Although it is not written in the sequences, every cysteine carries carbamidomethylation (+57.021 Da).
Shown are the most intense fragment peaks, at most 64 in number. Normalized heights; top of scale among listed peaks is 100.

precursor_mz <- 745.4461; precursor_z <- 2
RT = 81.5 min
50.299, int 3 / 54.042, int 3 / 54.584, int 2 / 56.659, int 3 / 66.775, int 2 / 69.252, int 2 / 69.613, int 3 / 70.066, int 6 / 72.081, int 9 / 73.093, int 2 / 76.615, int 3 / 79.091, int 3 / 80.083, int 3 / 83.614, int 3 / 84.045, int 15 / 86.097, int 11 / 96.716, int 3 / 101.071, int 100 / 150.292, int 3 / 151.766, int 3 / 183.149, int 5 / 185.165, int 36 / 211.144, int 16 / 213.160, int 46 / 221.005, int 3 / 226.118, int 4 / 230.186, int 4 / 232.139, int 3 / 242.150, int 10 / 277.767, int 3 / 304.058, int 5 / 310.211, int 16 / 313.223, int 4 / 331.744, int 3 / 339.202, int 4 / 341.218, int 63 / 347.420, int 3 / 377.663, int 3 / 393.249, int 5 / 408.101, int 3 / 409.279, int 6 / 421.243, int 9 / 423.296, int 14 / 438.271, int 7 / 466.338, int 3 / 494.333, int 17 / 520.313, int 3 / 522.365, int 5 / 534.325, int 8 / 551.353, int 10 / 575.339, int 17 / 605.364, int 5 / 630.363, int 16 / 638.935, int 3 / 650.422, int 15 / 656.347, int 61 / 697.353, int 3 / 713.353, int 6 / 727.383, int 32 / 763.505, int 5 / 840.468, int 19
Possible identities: {"VLQPLVLAPAQQGR": "confident"}
Mods: none
Elemental formula: C67H116N20O18
Monoisotopic mass: 1488.8776 Da
Residues whose order the peaks leave open: V1-L2, P9-Q12, G13-R14
Peak identities:
imm(Q) 101.071
b3 341.218
y6 656.347
b2 213.160
a2 185.165
y7 727.383
y8 840.468
y11²⁺ 575.339
int PLVLA 494.333
int PLV 310.211
int PL 211.144
imm(Q-NH3) 84.045
b6 650.422
int PLVL 423.296
imm(L/I) 86.097
int LQ 242.150
b5 551.353
imm(V) 72.081
b4-NH3 421.243
b5-NH3 534.325
b4 438.271
imm(P) 70.066
int PL-CO 183.149
b7 763.505
a3 313.223
int QP 226.118
int LQP 339.202
y2 232.139

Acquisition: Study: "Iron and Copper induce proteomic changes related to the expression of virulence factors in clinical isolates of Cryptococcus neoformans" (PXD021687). Sample source (organism): Cryptococcus neoformans VNI. Experimental condition: strain: clinical isolate 2807 (VNI); material: cytoplasmic protein extract of yeast cells; medium: minimal medium. Cleaved with trypsin. Spectra were acquired on Q Exactive HF.